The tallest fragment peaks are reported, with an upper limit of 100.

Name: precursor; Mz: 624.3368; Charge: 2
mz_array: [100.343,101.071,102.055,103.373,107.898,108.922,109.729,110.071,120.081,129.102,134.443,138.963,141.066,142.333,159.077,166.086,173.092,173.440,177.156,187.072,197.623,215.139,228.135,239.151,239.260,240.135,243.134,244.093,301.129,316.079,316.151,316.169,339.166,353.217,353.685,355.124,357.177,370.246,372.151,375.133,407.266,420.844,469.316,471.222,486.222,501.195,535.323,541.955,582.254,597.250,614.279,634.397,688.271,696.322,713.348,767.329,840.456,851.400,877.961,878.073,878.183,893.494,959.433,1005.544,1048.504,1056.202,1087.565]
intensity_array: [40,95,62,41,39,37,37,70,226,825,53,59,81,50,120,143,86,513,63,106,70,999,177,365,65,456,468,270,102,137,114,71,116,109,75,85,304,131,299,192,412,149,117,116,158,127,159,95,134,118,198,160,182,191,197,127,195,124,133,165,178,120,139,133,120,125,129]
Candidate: LENEQVQKLF
Conf.: 99%
Chemical formula: C56H90N14O18; Monoisotopic mass: 1246.6558 Da; Share of listed intensity explained: 43%; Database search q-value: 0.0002; Taxon: Homo sapiens; Residues whose order the peaks leave open: L1-E2, K8-L9
Annotated peaks: {"101.071": "imm Q", "102.055": "imm E", "120.081": "imm F", "166.086": "y1", "215.139": "a2", "243.134": "b2", "339.166": "b3-H2O", "357.177": "b3", "370.246": "internal QKL", "372.151": "internal NEQ", "407.266": "y3", "469.316": "internal VQKL", "471.222": "internal NEQV", "486.222": "b4", "501.195": "internal ENEQ", "535.323": "y4", "597.250": "b5-NH3", "614.279": "b5", "634.397": "y5", "696.322": "b6-NH3", "713.348": "b6", "1005.544": "y8"}

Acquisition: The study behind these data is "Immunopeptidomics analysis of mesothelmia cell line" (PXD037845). The sample was sourced from Homo sapiens. No digest: the peptides were measured without adding a protease. What were the spectra measured on? Orbitrap Fusion.